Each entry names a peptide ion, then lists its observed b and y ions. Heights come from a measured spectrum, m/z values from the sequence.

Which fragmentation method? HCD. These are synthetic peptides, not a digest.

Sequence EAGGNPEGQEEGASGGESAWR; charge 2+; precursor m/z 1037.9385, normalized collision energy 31
175.119 : 200 [y1]
315.130 : 40 [b4]
361.198 : 140 [y2]
429.173 : 170 [b5]
432.235 : 110 [y3]
519.267 : 260 [y4]
526.226 : 30 [b6]
648.310 : 80 [y5]
655.268 : 70 [b7]
705.331 : 120 [y6]
712.290 : 70 [b8]
762.353 : 350 [y7]
823.856 : 999 [y16 2+]
840.348 : 50 [b9]
849.385 : 579 [y8]
920.422 : 210 [y9]
969.391 : 60 [b10]
977.444 : 839 [y10]
1098.433 : 30 [b11]
1106.486 : 569 [y11]
1235.529 : 649 [y12]
1363.587 : 190 [y13]
1420.609 : 719 [y14]
1549.651 : 160 [y15]
1646.704 : 649 [y16]

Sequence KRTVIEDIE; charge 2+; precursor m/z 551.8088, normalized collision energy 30
148.060 : 350 [y1]
261.145 : 190 [y2]
364.227 : 40 [b6 2+]
421.740 : 999 [b7 2+]
478.282 : 330 [b8 2+]
485.319 : 50 [b4]
598.404 : 130 [b5]
727.446 : 180 [b6]
818.414 : 20 [y7]
842.473 : 829 [b7]
955.557 : 190 [b8]

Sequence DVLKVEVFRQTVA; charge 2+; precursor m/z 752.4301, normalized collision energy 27
189.123 : 30 [y2]
215.103 : 410 [b2]
328.187 : 260 [b3]
418.230 : 30 [y4]
456.282 : 160 [b4]
543.819 : 20 [b9 2+]
555.350 : 430 [b5]
574.331 : 140 [y5]
588.840 : 559 [y10 2+]
607.848 : 90 [b10 2+]
645.382 : 350 [y11 2+]
658.372 : 420 [b11 2+]
684.393 : 160 [b6]
694.917 : 120 [y12 2+]
707.906 : 689 [b12 2+]
721.399 : 310 [y6]
783.461 : 80 [b7]
820.468 : 300 [y7]
930.529 : 30 [b8]
949.510 : 899 [y8]
1048.579 : 999 [y9]
1086.631 : 50 [b9]
1176.674 : 240 [y10]
1214.689 : 20 [b10]
1289.758 : 50 [y11]
1315.737 : 20 [b11]

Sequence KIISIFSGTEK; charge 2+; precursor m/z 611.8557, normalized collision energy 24
147.113 : 40 [y1]
242.186 : 160 [b2]
276.155 : 20 [y2]
355.270 : 150 [b3]
434.225 : 30 [y4]
442.302 : 30 [b4]
521.257 : 70 [y5]
555.386 : 90 [b5]
668.325 : 230 [y6]
702.455 : 30 [b6]
781.409 : 110 [y7]
789.487 : 20 [b7]
868.441 : 490 [y8]
947.556 : 20 [b9]
981.525 : 999 [y9]
1076.599 : 60 [b10]
1094.609 : 480 [y10]

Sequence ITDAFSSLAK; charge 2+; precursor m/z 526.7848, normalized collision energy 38
147.113 : 350 [y1]
215.139 : 559 [b2]
218.150 : 549 [y2]
330.166 : 160 [b3]
331.234 : 400 [y3]
418.266 : 480 [y4]
505.298 : 739 [y5]
548.271 : 50 [b5]
652.366 : 579 [y6]
722.336 : 50 [b7]
723.404 : 609 [y7]
838.430 : 999 [y8]
939.478 : 829 [y9]

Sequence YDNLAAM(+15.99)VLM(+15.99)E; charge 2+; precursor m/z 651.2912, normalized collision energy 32
148.060 : 140 [y1]
279.098 : 300 [b2]
295.096 : 999 [y2]
393.140 : 490 [b3]
408.180 : 290 [y3]
506.225 : 130 [b4]
507.248 : 100 [y4]
577.262 : 80 [b5]
648.299 : 150 [b6]
725.321 : 60 [y6]
795.334 : 210 [b7]
796.358 : 80 [y7]
894.403 : 170 [b8]
1007.487 : 60 [b9]

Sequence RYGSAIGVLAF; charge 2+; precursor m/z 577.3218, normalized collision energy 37
166.086 : 480 [y1]
237.123 : 230 [y2]
324.677 : 20 [b6 2+]
353.188 : 80 [b7 2+]
402.722 : 20 [b8 2+]
464.225 : 10 [b4]
535.262 : 160 [b5]
648.346 : 80 [b6]
705.368 : 999 [b7]
777.451 : 190 [y8]
804.436 : 989 [b8]
917.520 : 230 [b9]
988.557 : 60 [b10]

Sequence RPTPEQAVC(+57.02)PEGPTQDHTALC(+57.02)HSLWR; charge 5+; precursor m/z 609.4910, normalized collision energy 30
175.119 : 100 [y1]
254.161 : 160 [b2]
291.156 : 20 [b5 2+]
349.690 : 70 [y5 2+]
355.185 : 170 [b6 2+]
361.198 : 50 [y2]
390.704 : 410 [b7 2+]
429.706 : 40 [y6 2+]
440.238 : 110 [b8 2+]
474.282 : 50 [y3]
486.248 : 20 [y7 2+]
520.253 : 40 [b9 2+]
521.766 : 40 [y8 2+]
561.314 : 200 [y4]
572.290 : 80 [y9 2+]
574.611 : 90 [y14 3+]
581.304 : 260 [b5]
593.618 : 230 [y15 3+]
634.292 : 10 [b17 3+]
636.632 : 50 [y16 3+]
640.819 : 130 [y10 2+]
668.983 : 859 [y17 3+]
698.373 : 160 [y5]
709.363 : 410 [b6]
722.327 : 330 [y18 3+]
762.362 : 60 [y12 2+]
780.400 : 999 [b7]
812.886 : 70 [y13 2+]
858.404 : 170 [y6]
861.412 : 150 [y14 2+]
879.468 : 559 [b8]
882.404 : 20 [b16 2+]
889.923 : 500 [y15 2+]
954.445 : 190 [y16 2+]
971.488 : 100 [y7]
1002.971 : 150 [y17 2+]
1039.499 : 80 [b9]
1042.525 : 130 [y8]
1143.573 : 80 [y9]
1280.632 : 50 [y10]
1395.659 : 10 [y11]

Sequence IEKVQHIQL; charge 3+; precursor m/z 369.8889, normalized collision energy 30
132.102 : 709 [y1]
243.134 : 919 [b2]
260.160 : 180 [y2]
368.211 : 709 [b6 2+]
424.753 : 370 [b7 2+]
433.266 : 230 [y7 2+]
470.297 : 60 [b4]
488.782 : 80 [b8 2+]
497.788 : 80 [y8 2+]
510.303 : 80 [y4]
598.356 : 50 [b5]
735.415 : 999 [b6]
737.430 : 200 [y6]
848.499 : 160 [b7]

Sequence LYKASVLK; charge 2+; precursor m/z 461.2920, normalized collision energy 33
147.113 : 490 [y1]
260.197 : 290 [y2]
277.155 : 110 [b2]
323.218 : 170 [y6 2+]
359.265 : 90 [y3]
404.750 : 300 [y7 2+]
405.250 : 150 [b3]
446.297 : 220 [y4]
476.287 : 70 [b4]
517.334 : 699 [y5]
563.319 : 40 [b5]
645.429 : 999 [y6]
662.387 : 140 [b6]
775.471 : 20 [b7]
808.493 : 370 [y7]

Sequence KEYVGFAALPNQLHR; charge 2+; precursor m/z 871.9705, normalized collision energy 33
175.119 : 300 [y1]
258.145 : 210 [b2]
312.178 : 120 [y2]
421.208 : 220 [b3]
425.262 : 80 [y3]
520.277 : 140 [b4]
553.320 : 30 [y4]
577.298 : 40 [b5]
667.363 : 50 [y5]
724.366 : 110 [b6]
743.402 : 40 [y13 2+]
764.416 : 999 [y6]
795.404 : 100 [b7]
807.923 : 30 [y14 2+]
866.441 : 80 [b8]
877.500 : 310 [y7]
948.537 : 470 [y8]
979.525 : 100 [b9]
1019.574 : 509 [y9]
1166.643 : 220 [y10]
1223.664 : 809 [y11]
1322.733 : 250 [y12]
1485.796 : 100 [y13]

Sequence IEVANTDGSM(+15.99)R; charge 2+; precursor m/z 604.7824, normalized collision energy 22
175.119 : 20 [y1]
243.134 : 999 [b2]
322.154 : 20 [y2]
342.202 : 380 [b3]
398.666 : 30 [y7 2+]
409.186 : 30 [y3]
413.239 : 200 [b4]
434.185 : 20 [y8 2+]
466.208 : 140 [y4]
483.719 : 490 [y9 2+]
527.282 : 70 [b5]
548.240 : 100 [y10 2+]
581.235 : 210 [y5]
628.330 : 50 [b6]
682.282 : 220 [y6]
743.357 : 40 [b7]
796.325 : 460 [y7]
867.362 : 599 [y8]
966.431 : 639 [y9]
1095.474 : 60 [y10]

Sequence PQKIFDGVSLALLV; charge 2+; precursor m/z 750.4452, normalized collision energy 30
118.086 : 40 [y1]
226.119 : 330 [b2]
231.170 : 879 [y2]
344.254 : 110 [y3]
354.214 : 330 [b3]
443.245 : 30 [b8 2+]
467.298 : 300 [b4]
486.761 : 180 [b9 2+]
543.303 : 460 [b10 2+]
578.822 : 999 [b11 2+]
614.366 : 140 [b5]
635.364 : 440 [b12 2+]
691.906 : 90 [b13 2+]
729.393 : 260 [b6]
786.414 : 180 [b7]
885.483 : 390 [b8]
972.515 : 170 [b9]
1085.599 : 170 [b10]
1156.636 : 749 [b11]
1269.720 : 599 [b12]

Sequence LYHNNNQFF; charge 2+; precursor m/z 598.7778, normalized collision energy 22
166.086 : 330 [y1]
277.155 : 20 [b2]
313.155 : 579 [y2]
378.675 : 40 [b6 2+]
414.214 : 30 [b3]
441.213 : 20 [y3]
442.704 : 559 [b7 2+]
516.238 : 549 [b8 2+]
528.257 : 20 [b4]
555.256 : 10 [y4]
642.299 : 50 [b5]
756.342 : 130 [b6]
884.401 : 999 [b7]
1031.469 : 300 [b8]
1083.464 : 20 [y8]